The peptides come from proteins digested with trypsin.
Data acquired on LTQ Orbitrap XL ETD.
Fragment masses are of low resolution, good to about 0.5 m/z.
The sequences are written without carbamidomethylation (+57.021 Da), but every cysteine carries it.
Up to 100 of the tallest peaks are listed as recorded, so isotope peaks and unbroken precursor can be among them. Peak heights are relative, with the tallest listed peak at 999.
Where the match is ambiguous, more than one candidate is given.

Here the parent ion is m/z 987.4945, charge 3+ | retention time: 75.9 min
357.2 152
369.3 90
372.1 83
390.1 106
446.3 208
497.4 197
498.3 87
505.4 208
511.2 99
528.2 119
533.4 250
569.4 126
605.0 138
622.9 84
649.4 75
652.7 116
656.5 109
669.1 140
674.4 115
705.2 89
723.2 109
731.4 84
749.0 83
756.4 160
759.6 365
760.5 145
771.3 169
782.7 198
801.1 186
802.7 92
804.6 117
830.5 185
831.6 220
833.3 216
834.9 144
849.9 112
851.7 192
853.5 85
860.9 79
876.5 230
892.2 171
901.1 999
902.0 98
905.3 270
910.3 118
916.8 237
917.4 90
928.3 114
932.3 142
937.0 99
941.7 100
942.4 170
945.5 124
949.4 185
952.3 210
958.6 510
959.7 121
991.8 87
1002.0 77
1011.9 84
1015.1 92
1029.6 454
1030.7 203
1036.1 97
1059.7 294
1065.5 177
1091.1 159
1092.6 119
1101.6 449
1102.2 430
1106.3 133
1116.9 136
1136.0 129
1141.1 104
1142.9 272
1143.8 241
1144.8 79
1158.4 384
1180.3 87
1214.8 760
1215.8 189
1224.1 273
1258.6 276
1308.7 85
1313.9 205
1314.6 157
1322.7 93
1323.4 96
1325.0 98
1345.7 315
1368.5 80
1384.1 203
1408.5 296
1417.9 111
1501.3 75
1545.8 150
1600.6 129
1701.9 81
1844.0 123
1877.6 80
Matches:
  EVASQAN(deam)DQAGDGTTTATVLAQAIISEGLK (55%)
  EVASQ(deam)ANDQAGDGTTTATVLAQAIISEGLK (10%)
  EVASQANDQ(deam)AGDGTTTATVLAQAIISEGLK (5%)
Same sequence; the site is what is uncertain.
Precursor neutral mass: 2959.462 Da
Ions assigned under the best match:
ion	m/z
y4	446.3
y5 +S	533.4
y7 +II	759.6
y8 +A	830.5
y9 +Q	958.6
y10 +A	1029.6
y11 +L	1142.9
b14	1345.7
b19^2+	910.3
b21^2+ +LA	1002.0
b23^2+ +QA	1101.6
b24^2+ +I	1158.4
b25^2+ +I	1214.8
b4-H2O	369.3
b6-NH3	569.4
b17-H2O^2+	801.1
b19-H2O^2+	901.1
b23-H2O^2+	1092.6
b27-H2O^2+	1313.9
y7 13C	760.5
y9 13C	959.7
y10 13C	1030.7
y11 13C	1143.8